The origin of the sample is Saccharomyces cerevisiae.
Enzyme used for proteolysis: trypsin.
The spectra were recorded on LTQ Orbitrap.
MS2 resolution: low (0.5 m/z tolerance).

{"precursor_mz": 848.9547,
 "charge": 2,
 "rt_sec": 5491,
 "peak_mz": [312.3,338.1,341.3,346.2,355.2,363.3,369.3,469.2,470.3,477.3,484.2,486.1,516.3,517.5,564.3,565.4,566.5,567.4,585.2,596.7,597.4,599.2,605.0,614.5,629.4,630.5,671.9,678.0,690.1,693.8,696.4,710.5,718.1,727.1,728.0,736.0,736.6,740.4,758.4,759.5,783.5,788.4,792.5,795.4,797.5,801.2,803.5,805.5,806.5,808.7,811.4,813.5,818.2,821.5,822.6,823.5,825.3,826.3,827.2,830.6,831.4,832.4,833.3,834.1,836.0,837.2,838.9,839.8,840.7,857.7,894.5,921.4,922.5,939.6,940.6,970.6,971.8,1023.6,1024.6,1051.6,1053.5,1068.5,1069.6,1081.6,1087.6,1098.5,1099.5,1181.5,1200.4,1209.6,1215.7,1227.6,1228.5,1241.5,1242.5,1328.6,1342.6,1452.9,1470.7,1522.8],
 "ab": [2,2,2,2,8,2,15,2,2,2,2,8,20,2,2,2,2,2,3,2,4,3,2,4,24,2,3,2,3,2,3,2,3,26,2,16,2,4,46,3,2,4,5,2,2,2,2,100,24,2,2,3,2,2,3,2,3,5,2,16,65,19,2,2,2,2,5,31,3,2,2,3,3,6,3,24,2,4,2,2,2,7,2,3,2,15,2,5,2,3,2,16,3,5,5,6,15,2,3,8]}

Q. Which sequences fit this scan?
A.
  LLQDEQLVELFGHR (prob. 0.99)

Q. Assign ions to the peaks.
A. 758.4 = y6, 839.8 = precursor-H2O^2, 727.1 = b6 or y12-H2O^2, 629.4 = y5, 970.6 = y8, 516.3 = y4, 736.0 = y12^2, 1227.6 = y10, 1342.6 = y11, 369.3 = y3, 1098.5 = y9, 355.2 = b3, 1522.8 = b13, 1068.5 = b9, 939.6 = b8, 1328.6 = b11, 1181.5 = b10, 792.5 = y13^2, 740.4 = y6-H2O, 614.5 = y10^2, 1228.5 = y10+i, 671.9 = y11^2, 1209.6 = y10-H2O, 940.6 = b8+i, 922.5 = b8-NH3, 759.5 = y6+i, 921.4 = b8-H2O, 599.2 = b5, 1081.6 = y9-NH3, 1470.7 = y12, 630.5 = y5+i, 312.3 = y2, 1099.5 = y9+i, 1069.6 = b9+i, 517.5 = y4+i

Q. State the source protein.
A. Uncharacterized protein YNL011C (YNL011C, P53980), residues 65 to 78.

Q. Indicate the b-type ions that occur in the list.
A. b3, b5, b8, b9, b10, b11 and b13.

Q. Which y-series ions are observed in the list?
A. y2, y3, y4, y5, y6, y8, y9, y10, y11, y12 and y13.